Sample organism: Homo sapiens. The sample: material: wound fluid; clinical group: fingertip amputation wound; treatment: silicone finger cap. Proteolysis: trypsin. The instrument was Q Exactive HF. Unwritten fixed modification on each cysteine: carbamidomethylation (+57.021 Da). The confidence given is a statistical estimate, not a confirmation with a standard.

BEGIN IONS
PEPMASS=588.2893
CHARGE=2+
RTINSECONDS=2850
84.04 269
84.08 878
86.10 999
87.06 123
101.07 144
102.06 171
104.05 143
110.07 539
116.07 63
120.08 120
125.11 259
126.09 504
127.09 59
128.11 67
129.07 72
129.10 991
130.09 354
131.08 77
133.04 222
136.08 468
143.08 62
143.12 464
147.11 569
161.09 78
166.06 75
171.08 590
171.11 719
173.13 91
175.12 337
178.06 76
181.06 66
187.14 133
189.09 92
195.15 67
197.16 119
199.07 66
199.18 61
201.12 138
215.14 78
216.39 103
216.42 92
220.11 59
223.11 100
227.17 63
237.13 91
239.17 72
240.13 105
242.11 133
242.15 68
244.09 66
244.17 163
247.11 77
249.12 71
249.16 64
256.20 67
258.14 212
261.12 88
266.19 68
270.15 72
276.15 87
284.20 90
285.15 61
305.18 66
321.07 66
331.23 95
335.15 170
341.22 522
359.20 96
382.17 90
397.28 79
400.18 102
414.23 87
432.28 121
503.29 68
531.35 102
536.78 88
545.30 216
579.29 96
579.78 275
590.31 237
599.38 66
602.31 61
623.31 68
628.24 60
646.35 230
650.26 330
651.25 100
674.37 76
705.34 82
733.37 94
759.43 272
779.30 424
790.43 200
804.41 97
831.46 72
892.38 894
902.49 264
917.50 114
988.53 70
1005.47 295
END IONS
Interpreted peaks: 175.12 is y1, 335.15 is y2, 650.26 is y5, 779.30 is y6, 892.38 is y7, 1005.47 is y8, 284.20 is b2, 397.28 is b3, 266.19 is b2-H2O, 143.12 is a1, 256.20 is a2, 579.29 is precursor-H2O^2, 579.78 is precursor-NH3^2, 84.04 is immonium E-H2O, 86.10 is immonium L/I, 102.06 is immonium E, 126.09 is immonium K(ac)-NH3, 133.04 is immonium C(cam)
Putative peptide: K[+42.0106]LLEGEECR - 0.55; [+42.0106]-KLLEGEECR - 0.35
The peaks do not settle the modification site.
Precursor neutral mass: 1174.564 Da